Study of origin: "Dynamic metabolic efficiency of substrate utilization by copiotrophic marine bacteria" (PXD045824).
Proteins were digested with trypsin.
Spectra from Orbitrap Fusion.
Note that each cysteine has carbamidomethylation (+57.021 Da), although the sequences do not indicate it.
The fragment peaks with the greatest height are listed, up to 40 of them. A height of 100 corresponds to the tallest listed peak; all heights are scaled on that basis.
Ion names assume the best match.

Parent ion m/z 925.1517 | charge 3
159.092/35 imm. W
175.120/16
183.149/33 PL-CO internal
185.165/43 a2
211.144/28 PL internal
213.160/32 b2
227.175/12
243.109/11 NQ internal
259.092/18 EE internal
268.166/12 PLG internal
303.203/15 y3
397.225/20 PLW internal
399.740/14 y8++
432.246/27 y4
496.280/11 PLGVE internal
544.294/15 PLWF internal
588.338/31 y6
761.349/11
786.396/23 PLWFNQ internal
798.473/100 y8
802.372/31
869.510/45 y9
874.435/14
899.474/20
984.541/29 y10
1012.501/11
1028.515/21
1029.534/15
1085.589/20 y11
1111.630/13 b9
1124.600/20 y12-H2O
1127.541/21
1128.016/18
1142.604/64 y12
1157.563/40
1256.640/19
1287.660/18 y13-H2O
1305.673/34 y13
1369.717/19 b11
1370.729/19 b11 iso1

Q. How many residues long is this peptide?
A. Peptide length = 25 residues.

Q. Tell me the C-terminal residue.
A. Lysine, K.

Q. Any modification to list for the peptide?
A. No, none to report.

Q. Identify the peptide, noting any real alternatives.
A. IVPLWFNQLEEVYGTDAPLGVEGVK (prob. 0.99)

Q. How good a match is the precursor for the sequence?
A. The mass error is -1.5 ppm, as the calculated m/z is 925.1531.

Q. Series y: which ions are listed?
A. y3, y4, y6, y8, y9, y10, y11, y12 and y13.

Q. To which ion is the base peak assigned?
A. The ion at m/z 798.473 is y8, corresponding to the last 8 residues (PLGVEGVK), charge 1+.

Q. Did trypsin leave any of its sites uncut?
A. None.